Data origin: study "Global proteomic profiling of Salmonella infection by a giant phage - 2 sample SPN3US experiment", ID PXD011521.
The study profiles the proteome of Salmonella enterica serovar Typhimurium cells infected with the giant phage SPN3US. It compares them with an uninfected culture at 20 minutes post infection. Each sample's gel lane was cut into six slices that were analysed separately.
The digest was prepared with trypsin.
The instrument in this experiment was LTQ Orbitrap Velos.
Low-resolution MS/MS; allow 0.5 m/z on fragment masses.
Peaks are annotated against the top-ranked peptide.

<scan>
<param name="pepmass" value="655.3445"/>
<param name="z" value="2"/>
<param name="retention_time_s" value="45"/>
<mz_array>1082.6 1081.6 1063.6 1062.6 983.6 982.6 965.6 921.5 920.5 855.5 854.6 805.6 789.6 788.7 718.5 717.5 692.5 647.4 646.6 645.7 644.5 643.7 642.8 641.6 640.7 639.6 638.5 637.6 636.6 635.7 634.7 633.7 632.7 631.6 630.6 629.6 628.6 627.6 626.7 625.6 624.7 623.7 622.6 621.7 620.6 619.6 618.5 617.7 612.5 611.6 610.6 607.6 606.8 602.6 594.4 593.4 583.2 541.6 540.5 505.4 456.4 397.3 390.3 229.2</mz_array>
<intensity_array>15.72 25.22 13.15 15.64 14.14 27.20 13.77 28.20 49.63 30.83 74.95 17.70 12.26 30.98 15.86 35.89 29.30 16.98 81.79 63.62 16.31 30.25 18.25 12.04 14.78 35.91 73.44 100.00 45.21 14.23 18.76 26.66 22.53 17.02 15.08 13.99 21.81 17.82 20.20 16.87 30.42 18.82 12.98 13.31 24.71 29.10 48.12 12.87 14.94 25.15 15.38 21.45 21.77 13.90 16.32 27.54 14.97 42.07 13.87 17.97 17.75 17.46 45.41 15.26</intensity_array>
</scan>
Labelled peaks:
mz,ion
229.2,b2
390.3,y4
456.4,b4
505.4,y5
541.6,y10²⁺
593.4,b5
618.5,y6
646.6,precursor-H2O²⁺
692.5,b6
717.5,y7
718.5,y7+i
805.6,b7
854.6,y8
855.5,y8+i
920.5,b8
921.5,b8+i
965.6,y9-NH3
982.6,y9
983.6,y9+i
1062.6,b10
1063.6,b10+i
1081.6,y10
1082.6,y10+i
Leading candidate: PMVQHVIDAATK (almost certain, 99%)
Modified residues: none; Formula: C57H96N16O17S; Calculated mass: 1308.6860 Da; Error: -8.8 ppm; Bond coverage: 8 of 11; Measured neutral mass: 1308.674 Da; Residues the ladder does not order: P1-M2, T11-K12